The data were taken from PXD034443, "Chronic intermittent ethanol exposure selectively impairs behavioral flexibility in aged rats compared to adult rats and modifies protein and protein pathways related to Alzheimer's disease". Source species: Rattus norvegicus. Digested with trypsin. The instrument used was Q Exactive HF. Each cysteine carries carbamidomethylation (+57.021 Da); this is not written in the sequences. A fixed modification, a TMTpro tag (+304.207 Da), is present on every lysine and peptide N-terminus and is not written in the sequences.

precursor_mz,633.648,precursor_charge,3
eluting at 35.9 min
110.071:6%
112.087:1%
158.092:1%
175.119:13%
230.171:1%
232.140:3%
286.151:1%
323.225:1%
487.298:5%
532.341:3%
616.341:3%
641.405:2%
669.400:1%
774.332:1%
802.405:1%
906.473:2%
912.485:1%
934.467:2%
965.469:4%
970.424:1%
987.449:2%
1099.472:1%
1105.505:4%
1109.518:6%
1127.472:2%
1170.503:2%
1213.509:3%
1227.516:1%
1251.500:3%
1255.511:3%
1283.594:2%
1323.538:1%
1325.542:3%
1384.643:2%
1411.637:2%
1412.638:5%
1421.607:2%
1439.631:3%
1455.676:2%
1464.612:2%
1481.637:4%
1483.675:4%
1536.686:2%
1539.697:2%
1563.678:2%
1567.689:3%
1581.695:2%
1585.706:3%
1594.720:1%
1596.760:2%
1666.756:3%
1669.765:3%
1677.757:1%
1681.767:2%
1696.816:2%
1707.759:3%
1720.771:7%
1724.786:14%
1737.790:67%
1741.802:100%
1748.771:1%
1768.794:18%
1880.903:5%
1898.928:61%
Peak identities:
1898.93	parent
175.12	y1
110.07	imm H
1412.64	b11
487.30	y4
1483.68	b12
965.47	y8
1481.64	y14
616.34	y5
532.34	b3
1213.51	y11-NH3
1464.61	y14-NH3
1596.76	b13
934.47	b7
906.47	a7
1455.68	a12
641.41	a4
1283.59	b10
1384.64	a11
1099.47	y9-NH3
286.15	y2-NH3
802.41	y7
669.40	b4
112.09	imm R-NH3
158.09	y1-NH3
Possible peptides:
1) IGGHGGEYGEEALQR plus a sodium ion in place of a proton (+21.982 Da), site not determined, probability 0.90